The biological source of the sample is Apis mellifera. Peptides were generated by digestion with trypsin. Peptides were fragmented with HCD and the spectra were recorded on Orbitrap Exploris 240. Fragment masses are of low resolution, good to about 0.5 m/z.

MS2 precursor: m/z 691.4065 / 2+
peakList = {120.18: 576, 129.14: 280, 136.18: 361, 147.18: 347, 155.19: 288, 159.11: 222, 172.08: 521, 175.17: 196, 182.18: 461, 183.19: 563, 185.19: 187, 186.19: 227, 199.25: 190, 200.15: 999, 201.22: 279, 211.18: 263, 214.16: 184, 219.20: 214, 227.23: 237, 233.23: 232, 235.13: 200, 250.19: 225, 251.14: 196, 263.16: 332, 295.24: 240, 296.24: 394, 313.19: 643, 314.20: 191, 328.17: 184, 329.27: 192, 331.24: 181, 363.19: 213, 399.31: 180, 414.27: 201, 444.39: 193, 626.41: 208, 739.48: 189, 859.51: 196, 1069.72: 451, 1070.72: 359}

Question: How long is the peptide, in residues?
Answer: It contains 13 residues.

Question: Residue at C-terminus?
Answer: Residue: lysine (K).

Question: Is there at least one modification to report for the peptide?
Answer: No.

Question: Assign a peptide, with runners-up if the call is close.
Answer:
#1 QAIPITNAELLAK (0.99)

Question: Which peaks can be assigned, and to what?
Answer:
129.14,y1-H2O
147.18,y1
172.08,a2
182.18,b2-H2O
183.19,b2-NH3
200.15,b2
295.24,b3-H2O
296.24,b3-NH3
313.19,b3
331.24,y3
444.39,y4
626.41,y6-H2O
859.51,y8
1069.72,y10
1070.72,y10 isotope

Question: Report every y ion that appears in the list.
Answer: y1, y3, y4, y8 and y10.

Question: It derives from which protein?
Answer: Serine/threonine-protein phosphatase 4 regulatory subunit 3 isoform X1 (410056, A0A7M7GVE2), residues 250 to 262.

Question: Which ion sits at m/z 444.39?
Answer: That peak, m/z 444.39, is y4: the last 4 residues (LLAK), charge 1+.